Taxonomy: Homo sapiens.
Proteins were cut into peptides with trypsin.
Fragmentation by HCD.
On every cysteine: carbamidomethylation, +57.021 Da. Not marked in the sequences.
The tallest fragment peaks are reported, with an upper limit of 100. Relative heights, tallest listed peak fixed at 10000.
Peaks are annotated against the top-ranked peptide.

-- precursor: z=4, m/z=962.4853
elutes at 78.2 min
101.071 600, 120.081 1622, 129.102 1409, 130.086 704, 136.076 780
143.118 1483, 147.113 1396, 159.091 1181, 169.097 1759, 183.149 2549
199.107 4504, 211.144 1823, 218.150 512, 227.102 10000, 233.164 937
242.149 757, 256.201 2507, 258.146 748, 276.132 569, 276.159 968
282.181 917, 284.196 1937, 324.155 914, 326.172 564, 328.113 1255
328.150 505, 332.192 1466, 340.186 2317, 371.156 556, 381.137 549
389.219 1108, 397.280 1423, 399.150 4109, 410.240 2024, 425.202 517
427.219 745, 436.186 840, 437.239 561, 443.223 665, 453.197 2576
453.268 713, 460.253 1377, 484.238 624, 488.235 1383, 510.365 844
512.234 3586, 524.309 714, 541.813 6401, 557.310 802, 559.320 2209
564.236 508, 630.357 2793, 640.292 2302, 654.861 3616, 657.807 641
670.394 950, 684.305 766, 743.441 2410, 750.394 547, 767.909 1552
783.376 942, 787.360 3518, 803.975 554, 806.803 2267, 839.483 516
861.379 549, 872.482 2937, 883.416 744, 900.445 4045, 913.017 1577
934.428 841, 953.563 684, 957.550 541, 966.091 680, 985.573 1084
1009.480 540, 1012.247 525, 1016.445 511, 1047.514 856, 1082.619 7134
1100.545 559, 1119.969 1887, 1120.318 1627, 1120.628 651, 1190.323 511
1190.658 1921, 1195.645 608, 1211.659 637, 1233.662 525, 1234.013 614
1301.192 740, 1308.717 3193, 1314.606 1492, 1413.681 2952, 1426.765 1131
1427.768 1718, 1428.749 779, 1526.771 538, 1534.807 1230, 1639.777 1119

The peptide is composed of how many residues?
35 residues long.

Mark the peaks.
y1 +K (147.113), y2 +A (218.150), y3 +N (332.192), y4 +Q (460.253), y5 +V (559.320), y6 +A (630.357), y7 +L (743.441), y8 +E (872.482), y9 +L (985.573), y10 +P (1082.619), y10++ (541.813), y11 +E (1211.659), y12 +P (1308.717), y12++ (654.861), y14 +PE (1534.807), y14++ (767.909), b3 +DDP (328.113), b4 +A (399.150), b5 +L (512.234), b6 +Q (640.292), b7 +F (787.360), b8 +L (900.445), y1-H2O (129.102), y1-NH3 (130.086), y4-NH3 (443.223), b4-H2O (381.137), b8-NH3 (883.416), a4 (371.156), a5 (484.238), internal PA (169.097), internal LP-CO (183.149), internal PE-CO (199.107), internal LP (211.144), internal PE (227.102), internal LQ (242.149), internal QF (276.132), internal PAL (282.181), internal LAV (284.196), internal PEP (324.155), internal VPE (326.172), internal EPL (340.186), internal LQF (389.219), internal PALQ (410.240), internal LPSE (427.219), internal PEPL (437.239), internal PEPE (453.197), internal PLEL (453.268), internal PLELA (524.309), internal PALQF (557.310), internal PALQFL (670.394), internal PHYSAQ (684.305), Q immonium (101.071), F immonium (120.081), Y immonium (136.076)

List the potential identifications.
DDPALQFLPSELGFPHYSAQVPEPEPLELAVQNAK (very high, 99%)

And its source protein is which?
Radial spoke head protein 6 homolog A (RSPH6A, Q9H0K4), residues 169 to 203.

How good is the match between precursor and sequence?
Expected m/z 962.4861; deviation -0.8 ppm.

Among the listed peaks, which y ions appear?
y1, y2, y3, y4, y5, y6, y7, y8, y9, y10, y11, y12 and y14.